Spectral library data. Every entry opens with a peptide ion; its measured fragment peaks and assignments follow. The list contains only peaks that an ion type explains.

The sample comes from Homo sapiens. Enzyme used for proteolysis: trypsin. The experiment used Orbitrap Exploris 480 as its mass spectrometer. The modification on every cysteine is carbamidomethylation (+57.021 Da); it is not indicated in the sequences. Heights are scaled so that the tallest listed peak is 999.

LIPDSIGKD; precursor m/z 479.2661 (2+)
{134.045, 44} [y1] {173.128, 32} [SI-CO internal] {183.112, 31} [SI-H2O internal] {185.092, 109} [PD-CO internal]
{186.124, 195} [GK internal] {199.181, 999} [a2] {201.123, 34} [SI internal] {213.086, 127} [PD internal]
{227.176, 186} [b2] {262.140, 53} [y2] {282.109, 70} [PDS-H2O internal] {300.119, 180} [PDS internal]
{319.162, 166} [y3] {357.179, 62} [y7-H2O^2] {366.182, 515} [y7^2] {413.203, 68} [IPDS internal]
{432.248, 47} [y4] {470.226, 30} [PDSIG internal] {519.280, 245} [y5] {634.303, 170} [y6]
{713.350, 47} [y7-H2O] {731.357, 694} [y7]
Probability correct: 99%

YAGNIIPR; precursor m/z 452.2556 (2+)
{129.067, 32} [AG internal] {136.076, 999} [immonium Y] {175.120, 92} [y1] {207.113, 175} [a2]
{235.106, 33} [b2] {255.145, 36} [y2-NH3] {272.173, 106} [y2] {292.130, 109} [b3]
{385.255, 49} [y3] {498.344, 43} [y4] {612.386, 42} [y5] {669.402, 205} [y6]
{740.435, 110} [y7]
Probability correct: 99%

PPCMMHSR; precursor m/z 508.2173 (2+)
{133.043, 23} [immonium C(cam)] {158.092, 27} [y1-NH3] {167.118, 44} [a2] {175.119, 196} [y1]
{195.112, 56} [b2] {230.096, 121} [PC-CO internal] {258.090, 165} [PC internal] {262.150, 85} [y2]
{355.141, 34} [b3] {382.181, 24} [y3-NH3] {389.130, 58} [PCM internal] {399.210, 103} [y3]
{402.655, 35} [y6-NH3^2] {411.164, 150} [y6^2] {450.685, 49} [y7-H2O^2] {459.691, 999} [y7^2]
{499.215, 27} [prec-H2O^2] {499.704, 55} [prec-NH3^2] {530.251, 179} [y4] {661.292, 376} [y5]
{744.261, 22} [PCMMHS internal] {804.297, 42} [y6-NH3] {821.323, 589} [y6] {901.347, 46} [y7-NH3]
{918.375, 813} [y7]
Probability correct: 99%

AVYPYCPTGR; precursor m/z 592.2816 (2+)
{131.082, 15} [TG-CO internal] {133.044, 54} [immonium C(cam)] {136.076, 999} [immonium Y] {141.065, 20} [TG-H2O internal]
{143.118, 267} [a2] {159.077, 23} [TG internal] {171.113, 245} [b2] {175.120, 40} [y1]
{199.108, 21} [PT internal] {233.128, 211} [YP-CO internal] {261.123, 150} [YP internal] {324.100, 18} [YC internal]
{334.176, 30} [b3] {377.172, 26} [y6^2] {421.153, 94} [PYC internal] {425.698, 513} [y7^2]
{430.241, 255} [y4] {507.230, 176} [y8^2] {590.272, 312} [y5] {753.337, 331} [y6]
{833.363, 28} [b7-H2O] {850.388, 966} [y7] {1013.452, 206} [y8]
Probability correct: 99%

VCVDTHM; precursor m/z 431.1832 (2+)
{133.043, 221} [immonium C(cam)] {150.058, 75} [y1] {232.112, 645} [a2] {239.114, 383} [TH internal]
{260.106, 645} [b2] {269.106, 134} [y2-H2O] {287.117, 999} [y2] {354.143, 205} [DTH internal]
{375.133, 94} [CVD internal] {381.651, 304} [y6^2] {388.165, 675} [y3] {453.211, 150} [VDTH internal]
{476.182, 86} [CVDT internal] {503.192, 572} [y4] {584.255, 139} [y5-H2O] {602.261, 772} [y5]
{762.292, 834} [y6]
Probability correct: 99%